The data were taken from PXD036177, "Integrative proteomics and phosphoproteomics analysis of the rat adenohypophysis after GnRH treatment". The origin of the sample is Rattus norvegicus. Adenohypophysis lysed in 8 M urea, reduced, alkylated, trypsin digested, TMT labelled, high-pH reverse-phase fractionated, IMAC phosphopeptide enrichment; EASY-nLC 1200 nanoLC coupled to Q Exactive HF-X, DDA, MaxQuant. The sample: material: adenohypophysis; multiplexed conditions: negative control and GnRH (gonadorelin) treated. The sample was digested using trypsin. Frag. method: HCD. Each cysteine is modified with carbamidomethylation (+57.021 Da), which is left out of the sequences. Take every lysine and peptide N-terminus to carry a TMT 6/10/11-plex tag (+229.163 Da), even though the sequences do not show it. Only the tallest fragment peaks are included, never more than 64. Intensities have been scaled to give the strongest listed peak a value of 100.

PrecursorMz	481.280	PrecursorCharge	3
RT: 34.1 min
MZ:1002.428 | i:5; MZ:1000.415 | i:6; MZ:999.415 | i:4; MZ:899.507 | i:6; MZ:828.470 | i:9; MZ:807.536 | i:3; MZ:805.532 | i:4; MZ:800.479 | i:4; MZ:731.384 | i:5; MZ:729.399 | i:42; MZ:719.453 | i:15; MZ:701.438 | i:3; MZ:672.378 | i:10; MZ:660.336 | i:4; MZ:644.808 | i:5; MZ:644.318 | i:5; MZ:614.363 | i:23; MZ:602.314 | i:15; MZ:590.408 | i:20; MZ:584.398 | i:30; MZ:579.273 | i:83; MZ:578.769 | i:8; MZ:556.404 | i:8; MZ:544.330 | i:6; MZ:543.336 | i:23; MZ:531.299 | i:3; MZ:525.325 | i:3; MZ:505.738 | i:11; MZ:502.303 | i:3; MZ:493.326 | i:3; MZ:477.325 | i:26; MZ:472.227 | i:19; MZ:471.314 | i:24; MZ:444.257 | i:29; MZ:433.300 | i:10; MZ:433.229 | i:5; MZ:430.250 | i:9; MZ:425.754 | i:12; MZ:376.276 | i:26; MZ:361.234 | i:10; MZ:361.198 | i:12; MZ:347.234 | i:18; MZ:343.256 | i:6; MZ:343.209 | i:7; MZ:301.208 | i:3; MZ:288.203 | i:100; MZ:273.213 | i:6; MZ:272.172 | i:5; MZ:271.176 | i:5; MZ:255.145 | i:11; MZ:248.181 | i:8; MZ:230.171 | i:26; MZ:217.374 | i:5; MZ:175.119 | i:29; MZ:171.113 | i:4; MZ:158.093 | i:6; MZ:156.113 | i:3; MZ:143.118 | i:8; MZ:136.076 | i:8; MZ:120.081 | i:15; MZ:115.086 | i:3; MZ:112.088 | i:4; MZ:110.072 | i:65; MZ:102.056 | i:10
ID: AELEGVAVTAPR - 99%
Molecular formula: C60[13C]4H109N16[15N]O20
Calculated monoisotopic mass: 1440.8139 Da
Share of listed intensity explained: 29%
Backbone bonds with an ion: 11 of 11
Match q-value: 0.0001
Ions assigned:
102.056	E immonium
112.088	R-NH3 immonium
158.093	y1-NH3
175.119	y1
230.171	intact tag
255.145	y2-NH3
272.172	y2
273.213	a1
301.208	b1
343.209	y3
430.250	b2
444.257	y4
525.325	b3-H2O
543.336	b3
614.363	y6
672.378	b4
729.399	b5
800.479	a6
828.470	b6
899.507	b7